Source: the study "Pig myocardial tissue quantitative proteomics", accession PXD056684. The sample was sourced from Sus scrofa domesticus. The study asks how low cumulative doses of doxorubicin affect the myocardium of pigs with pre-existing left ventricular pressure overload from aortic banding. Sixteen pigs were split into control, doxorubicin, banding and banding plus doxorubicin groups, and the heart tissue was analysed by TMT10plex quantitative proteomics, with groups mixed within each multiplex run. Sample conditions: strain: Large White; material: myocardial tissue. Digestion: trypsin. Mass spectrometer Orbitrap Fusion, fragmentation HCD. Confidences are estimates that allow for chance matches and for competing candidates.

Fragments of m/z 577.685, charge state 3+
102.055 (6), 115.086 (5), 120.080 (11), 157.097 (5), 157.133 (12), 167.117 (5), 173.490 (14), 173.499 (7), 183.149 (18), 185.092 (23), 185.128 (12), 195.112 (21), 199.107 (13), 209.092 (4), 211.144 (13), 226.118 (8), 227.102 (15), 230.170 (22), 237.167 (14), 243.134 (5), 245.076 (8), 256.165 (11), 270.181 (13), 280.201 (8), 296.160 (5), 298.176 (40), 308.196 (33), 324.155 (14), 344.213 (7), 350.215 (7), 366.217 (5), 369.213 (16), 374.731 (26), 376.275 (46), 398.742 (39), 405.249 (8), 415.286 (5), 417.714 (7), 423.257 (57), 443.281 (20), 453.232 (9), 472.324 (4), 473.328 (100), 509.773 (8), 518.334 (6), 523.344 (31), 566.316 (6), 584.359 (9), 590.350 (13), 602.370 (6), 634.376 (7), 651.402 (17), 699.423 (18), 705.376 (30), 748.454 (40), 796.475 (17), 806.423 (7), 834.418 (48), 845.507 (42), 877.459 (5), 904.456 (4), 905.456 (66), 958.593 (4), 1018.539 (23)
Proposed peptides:
1) [+42.0106]-AALAPLPPLPPQFK[+229.1629], 99%
Molecular formula: C82[13C]4H136N17[15N]O19
Share of listed intensity explained: 41%
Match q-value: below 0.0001
Protein: Vesicle trafficking 1 (VTA1, A0A8D0P8C3)
Position in protein: 2-15
Observed mass: 1730.033 Da
Stretches of unproven order: A1-A2, P5-P8
Peaks accounted for: y5 2+ at 423.257, y1 at 376.275, y5 at 845.507, y4 at 748.454, b3 at 298.176, PLP internal at 308.196, y2 at 523.344, y4 2+ at 374.731, b2 at 185.092, whole tag at 230.170, y3 at 651.402, b4 at 369.213, a3 at 270.181, imm. F at 120.080, ALA internal at 256.165, PLPP internal at 405.249, y3-NH3 at 634.376, PLPPL internal at 518.334, y4-NH3 2+ at 366.217, a2 at 157.097, y6 at 958.593
Another precursor seems to contribute: [+229.1629]-NVFDEAILAALEPPEPK[+229.1629], charge 4, m/z 578.58; its peaks: b2 at 443.281, y2 at 473.328, b3 at 590.350, y3 at 602.370, y4 at 699.423, b4 at 705.376, y5 at 796.475, b5 at 834.418, b6 at 905.456, b7 at 1018.539